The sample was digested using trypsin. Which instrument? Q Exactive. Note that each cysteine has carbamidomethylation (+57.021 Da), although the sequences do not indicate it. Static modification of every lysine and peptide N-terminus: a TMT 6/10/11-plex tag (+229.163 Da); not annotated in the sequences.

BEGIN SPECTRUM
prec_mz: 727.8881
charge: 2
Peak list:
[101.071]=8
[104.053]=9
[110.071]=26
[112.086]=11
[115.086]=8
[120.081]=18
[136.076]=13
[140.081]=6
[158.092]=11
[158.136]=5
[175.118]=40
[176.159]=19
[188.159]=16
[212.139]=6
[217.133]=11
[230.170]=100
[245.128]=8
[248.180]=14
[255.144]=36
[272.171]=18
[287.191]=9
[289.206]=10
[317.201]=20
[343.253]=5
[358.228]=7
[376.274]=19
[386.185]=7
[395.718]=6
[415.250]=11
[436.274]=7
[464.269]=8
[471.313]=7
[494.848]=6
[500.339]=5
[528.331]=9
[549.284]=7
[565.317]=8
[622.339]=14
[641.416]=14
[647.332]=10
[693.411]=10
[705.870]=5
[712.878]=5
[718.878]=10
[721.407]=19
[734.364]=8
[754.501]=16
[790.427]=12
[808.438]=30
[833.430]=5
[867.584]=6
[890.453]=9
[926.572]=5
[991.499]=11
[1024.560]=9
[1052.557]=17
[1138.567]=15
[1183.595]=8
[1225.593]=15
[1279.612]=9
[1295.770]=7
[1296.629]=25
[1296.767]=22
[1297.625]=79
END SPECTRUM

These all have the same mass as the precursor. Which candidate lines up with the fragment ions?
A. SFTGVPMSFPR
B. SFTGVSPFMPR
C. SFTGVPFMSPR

Candidate B. Ion types: b and y; matched: 13 for A, 16 for B and 13 for C.

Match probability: 0.99
Explained peaks: 230.17 = intact tag | 175.12 = y1 | 255.14 = y2-NH3 | 808.44 = b6 | 317.20 = b1 | 721.41 = b5 | 272.17 = y2 | 120.08 = immonium F | 1052.56 = b8 | 1138.57 = y10 | 622.34 = b4 | 790.43 = b6-H2O | 158.09 = y1-NH3 | 991.50 = y9 | 112.09 = immonium R-NH3 | 647.33 = y5 | 289.21 = a1 | 718.88 = p-H2O++ | 693.41 = a5 | 1024.56 = a8 | 104.05 = immonium M | 890.45 = y8 | 734.36 = y6 | 464.27 = b2 | 565.32 = b3 | 1183.60 = b9 | 436.27 = a2 | 386.19 = y3-NH3 | 833.43 = y7